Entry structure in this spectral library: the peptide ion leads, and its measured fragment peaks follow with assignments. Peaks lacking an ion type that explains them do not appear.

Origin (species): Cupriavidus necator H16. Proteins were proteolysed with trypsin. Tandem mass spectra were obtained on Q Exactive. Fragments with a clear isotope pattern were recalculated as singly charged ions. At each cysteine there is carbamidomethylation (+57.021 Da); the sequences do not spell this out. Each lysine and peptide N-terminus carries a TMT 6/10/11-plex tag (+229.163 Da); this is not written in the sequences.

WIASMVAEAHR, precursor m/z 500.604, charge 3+
102.056: 5 <Imm-E>; 104.054: 58 <Imm-M>; 110.072: 31 <Imm-H>; 112.088: 5 <Imm-R-NH3>
143.119: 8 <int(VA-CO)>; 158.093: 11 <y1-NH3>; 171.114: 6 <int(VA)>; 173.093: 5 <int(AE-CO)>
175.120: 59 <y1>; 201.088: 6 <int(AE)>; 209.104: 10 <int(AH)>; 230.171: 36 <tag ion>
247.629: 7 <y4-H2O++>; 295.153: 13 <y2-NH3>; 312.179: 13 <y2>; 366.190: 8 <y3-NH3>
383.217: 42 <y3>; 388.257: 9 <a1>; 416.251: 46 <b1>; 494.249: 5 <y4-H2O>
512.260: 34 <y4>; 529.335: 50 <b2>; 566.269: 9 <y5-NH3>; 583.297: 100 <y5>
600.373: 63 <b3>; 659.410: 12 <a4>; 669.394: 49 <b4-H2O>; 682.365: 42 <y6>
687.405: 100 <b4>; 790.450: 12 <a5>; 800.434: 18 <b5-H2O>; 813.405: 7 <y7>
818.445: 30 <b5>; 900.437: 6 <y8>
Certainty: confident, 99%

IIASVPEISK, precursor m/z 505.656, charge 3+
102.056: 5 <Imm-E>; 169.134: 3 <int(VP-CO)>; 197.129: 4 <int(VP)>; 199.109: 51 <int(PE-CO)>
201.124: 2 <int(IS)>; 227.104: 64 <int(PE)>; 230.171: 59 <tag ion>; 315.261: 21 <a1>
340.188: 4 <int(PEI)>; 343.256: 46 <b1>; 376.277: 45 <y1>; 428.345: 4 <a2>
456.340: 35 <b2>; 463.309: 100 <y2>; 499.382: 3 <a3>; 527.377: 54 <b3>
576.393: 66 <y3>; 586.414: 12 <a4>; 596.398: 58 <b4-H2O>; 614.409: 94 <b4>
685.482: 13 <a5>; 687.427: 11 <y4-H2O>; 695.466: 23 <b5-H2O>; 705.436: 36 <y4>
713.477: 23 <b5>; 784.479: 5 <y5-H2O>; 802.490: 33 <y5>; 939.574: 6 <b7>
Certainty: confident, 99%

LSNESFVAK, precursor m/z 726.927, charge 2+
120.082: 6 <Imm-F>; 230.171: 69 <tag ion>; 315.261: 9 <a1>; 343.256: 12 <b1>
376.277: 22 <y1>; 430.287: 5 <b2>; 447.314: 15 <y2>; 546.383: 6 <y3>
645.378: 4 <a4>; 673.373: 8 <b4>; 693.452: 4 <y4>; 760.405: 8 <b5>
780.484: 6 <y5>; 879.486: 5 <a6>; 907.473: 9 <b6>; 1006.543: 10 <b7>
1023.566: 3 <y7>; 1077.582: 5 <b8>; 1110.602: 10 <y8>; 1452.848: 100 <precursor>
Certainty: confident, 99%